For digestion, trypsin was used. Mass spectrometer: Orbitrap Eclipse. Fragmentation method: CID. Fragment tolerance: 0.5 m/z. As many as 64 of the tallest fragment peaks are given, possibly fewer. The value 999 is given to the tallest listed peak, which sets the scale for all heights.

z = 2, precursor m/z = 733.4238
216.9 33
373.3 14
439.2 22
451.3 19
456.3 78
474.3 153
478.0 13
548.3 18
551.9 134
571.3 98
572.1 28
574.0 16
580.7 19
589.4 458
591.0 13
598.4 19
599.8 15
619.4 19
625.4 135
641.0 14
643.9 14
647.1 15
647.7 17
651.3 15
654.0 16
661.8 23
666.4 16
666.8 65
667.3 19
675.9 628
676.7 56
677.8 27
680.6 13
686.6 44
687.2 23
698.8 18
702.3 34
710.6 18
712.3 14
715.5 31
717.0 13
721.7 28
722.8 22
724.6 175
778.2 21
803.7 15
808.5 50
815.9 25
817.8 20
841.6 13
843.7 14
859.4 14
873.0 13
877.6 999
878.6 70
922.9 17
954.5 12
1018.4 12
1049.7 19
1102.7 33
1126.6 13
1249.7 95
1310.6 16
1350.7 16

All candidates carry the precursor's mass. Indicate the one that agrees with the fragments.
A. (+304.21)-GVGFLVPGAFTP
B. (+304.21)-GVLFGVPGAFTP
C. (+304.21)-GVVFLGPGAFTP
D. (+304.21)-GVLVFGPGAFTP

Answer: B

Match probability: 99%
What each peak is: 589.4 [y6], 721.7 [b4], 877.6 [b6], 1102.7 [b9], 1249.7 [b10], 474.3 [y5-H2O], 571.3 [y6-H2O], 724.6 [p-H2O 2+], 572.1 [y6-H2O M+1], 878.6 [b6 M+1]